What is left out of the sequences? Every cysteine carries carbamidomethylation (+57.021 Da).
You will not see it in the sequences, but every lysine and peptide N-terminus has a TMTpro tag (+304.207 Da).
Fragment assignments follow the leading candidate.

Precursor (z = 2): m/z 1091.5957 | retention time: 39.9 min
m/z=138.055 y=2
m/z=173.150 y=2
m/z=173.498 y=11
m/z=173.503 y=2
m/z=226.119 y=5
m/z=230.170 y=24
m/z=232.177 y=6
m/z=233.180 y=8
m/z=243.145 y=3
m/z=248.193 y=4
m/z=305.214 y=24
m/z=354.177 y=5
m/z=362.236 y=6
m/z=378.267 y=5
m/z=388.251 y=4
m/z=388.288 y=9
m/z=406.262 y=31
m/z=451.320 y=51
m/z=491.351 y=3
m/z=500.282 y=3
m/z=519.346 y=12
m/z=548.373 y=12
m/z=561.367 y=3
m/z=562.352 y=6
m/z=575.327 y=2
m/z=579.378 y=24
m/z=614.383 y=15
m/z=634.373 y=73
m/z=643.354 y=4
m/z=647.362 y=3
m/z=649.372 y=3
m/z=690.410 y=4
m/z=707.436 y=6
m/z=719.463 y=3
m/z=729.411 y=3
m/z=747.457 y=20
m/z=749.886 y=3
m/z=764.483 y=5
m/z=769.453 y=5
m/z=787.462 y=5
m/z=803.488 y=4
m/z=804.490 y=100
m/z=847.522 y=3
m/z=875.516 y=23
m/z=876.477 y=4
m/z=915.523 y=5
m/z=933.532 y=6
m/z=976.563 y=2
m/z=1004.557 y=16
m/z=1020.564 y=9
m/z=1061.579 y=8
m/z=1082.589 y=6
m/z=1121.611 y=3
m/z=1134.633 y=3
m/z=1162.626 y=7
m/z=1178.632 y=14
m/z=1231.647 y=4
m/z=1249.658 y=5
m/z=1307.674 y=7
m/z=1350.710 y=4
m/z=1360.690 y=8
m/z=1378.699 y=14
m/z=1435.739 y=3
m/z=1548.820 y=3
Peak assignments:
451.320,y1
579.378,y2
707.436,y3
804.490,y4
933.532,y5
1020.564,y6
1121.611,y7
1178.632,y8
1307.674,y9
1435.739,y10
1548.820,y11
406.262,b1
519.346,b2
634.373,b3
747.457,b4
875.516,b5
1004.557,b6
1061.579,b7
1162.626,b8
1249.658,b9
1378.699,b10
561.367,y2-18
562.352,y2-17
690.410,y3-17
787.462,y4-17
915.523,y5-18
1231.647,b9-18
1360.690,b10-18
378.267,a1
491.351,a2
719.463,a4
847.522,a5
976.563,a6
1134.633,a8
1350.710,a10
1082.589,precursor-18^2
226.119,internal PQ
354.177,internal PQQ
305.214,intact tag
Leading candidate: TLDLQEGTSEPQQK (prob. 99%)
Chemical formula: C81[13C]14H158N20[15N]4O33; Monoisotopic mass: 2181.1774 Da; Backbone bonds with an ion: 13 of 13; Source protein: SPARC-like protein 1 (Sparcl1, P24054); Residues: 107-120; Taxon: Rattus norvegicus; Neutral mass: 2181.177 Da; Order taken from the database: none

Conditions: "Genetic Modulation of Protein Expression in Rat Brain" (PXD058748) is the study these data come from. Sample origin: Rattus norvegicus. Experimental condition: material: whole brain. The digesting enzyme was trypsin. For these measurements the instrument was Orbitrap Fusion and fragmentation was done by HCD.